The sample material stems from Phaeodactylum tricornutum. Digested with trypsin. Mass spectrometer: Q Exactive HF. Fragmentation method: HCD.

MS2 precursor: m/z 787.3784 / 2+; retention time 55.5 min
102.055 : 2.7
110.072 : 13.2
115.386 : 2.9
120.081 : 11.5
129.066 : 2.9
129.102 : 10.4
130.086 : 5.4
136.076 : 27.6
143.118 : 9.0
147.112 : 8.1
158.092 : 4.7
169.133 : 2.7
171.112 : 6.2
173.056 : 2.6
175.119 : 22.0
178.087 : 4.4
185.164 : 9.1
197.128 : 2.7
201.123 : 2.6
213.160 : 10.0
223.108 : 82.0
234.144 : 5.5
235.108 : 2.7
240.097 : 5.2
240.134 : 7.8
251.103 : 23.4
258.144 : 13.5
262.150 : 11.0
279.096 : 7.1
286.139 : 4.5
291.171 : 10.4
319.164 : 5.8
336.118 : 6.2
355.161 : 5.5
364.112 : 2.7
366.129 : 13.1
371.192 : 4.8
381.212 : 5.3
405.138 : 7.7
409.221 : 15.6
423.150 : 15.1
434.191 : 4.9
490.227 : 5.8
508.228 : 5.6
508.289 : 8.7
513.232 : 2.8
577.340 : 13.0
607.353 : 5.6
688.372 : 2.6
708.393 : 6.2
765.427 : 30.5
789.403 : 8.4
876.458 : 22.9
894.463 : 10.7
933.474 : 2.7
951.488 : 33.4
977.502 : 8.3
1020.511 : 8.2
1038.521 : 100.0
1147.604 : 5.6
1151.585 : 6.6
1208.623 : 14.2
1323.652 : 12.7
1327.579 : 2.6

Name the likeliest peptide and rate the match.
SYDGISGEGTVVFSR
Reliability: 0.99

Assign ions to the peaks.
1038.52 is y10 | 223.11 is a2 | 951.49 is y9 | 765.43 is y7 | 136.08 is immonium Y | 251.10 is b2 | 876.46 is y8-H2O | 175.12 is y1 | 409.22 is y3 | 423.15 is b4 | 1208.62 is y12 | 258.14 is GIS internal | 366.13 is b3 | 1323.65 is y13 | 120.08 is immonium F | 262.15 is y2 | 894.46 is y8 | 143.12 is GI-CO internal | 508.29 is y4 | 1020.51 is y10-H2O | 240.13 is GIS-H2O internal | 405.14 is b4-H2O | 279.10 is YD internal | 708.39 is y6 | 171.11 is GI internal | 336.12 is YDG internal | 607.35 is y5 | 158.09 is y1-NH3 | 286.14 is DGI internal | 933.47 is y9-H2O | 235.11 is FS internal | 102.06 is immonium E | 201.12 is IS internal | 173.06 is DG internal

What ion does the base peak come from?
m/z 1038.521 = y10; the last 10 residues (SGEGTVVFSR), charge 1+.

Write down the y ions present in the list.
y1, y2, y3, y4, y5, y6, y7, y8, y9, y10, y12 and y13.

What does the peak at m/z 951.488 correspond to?
The peak at m/z 951.488 comes from y9, that is, the last 9 residues (GEGTVVFSR), charge 1+.

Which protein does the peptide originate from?
Uncharacterized protein (PTTT1_LOCUS14880, A0A8J9S2L5), residues 177 to 191.